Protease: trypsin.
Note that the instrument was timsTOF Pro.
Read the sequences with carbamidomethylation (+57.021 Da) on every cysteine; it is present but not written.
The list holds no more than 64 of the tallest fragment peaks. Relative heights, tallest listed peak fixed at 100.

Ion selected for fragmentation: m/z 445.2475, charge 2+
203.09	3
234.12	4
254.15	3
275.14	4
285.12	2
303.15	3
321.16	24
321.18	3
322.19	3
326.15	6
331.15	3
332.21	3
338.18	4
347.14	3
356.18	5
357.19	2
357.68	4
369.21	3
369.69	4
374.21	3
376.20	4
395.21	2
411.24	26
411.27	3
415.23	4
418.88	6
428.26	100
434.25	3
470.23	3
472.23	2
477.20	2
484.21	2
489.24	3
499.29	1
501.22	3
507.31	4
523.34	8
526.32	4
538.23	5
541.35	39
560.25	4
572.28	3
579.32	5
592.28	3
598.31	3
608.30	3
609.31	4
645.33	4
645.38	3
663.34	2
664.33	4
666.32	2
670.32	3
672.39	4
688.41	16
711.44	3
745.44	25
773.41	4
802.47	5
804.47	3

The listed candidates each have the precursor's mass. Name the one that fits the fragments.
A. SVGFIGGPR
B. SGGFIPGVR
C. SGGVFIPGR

B - SGGFIPGVR. Ion types: b and y; matched: 2 for A, 5 for B and 3 for C.

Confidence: very high, 99%
Labelled peaks: internal PGV = 254.15, b(4)-H2O = 331.15, y(4)-NH3 = 411.24, internal GFIP = 415.23, y(4) = 428.26, y(5) = 541.35, b(7)-H2O = 598.31, y(6) = 688.41, y(7) = 745.44, y(8) = 802.47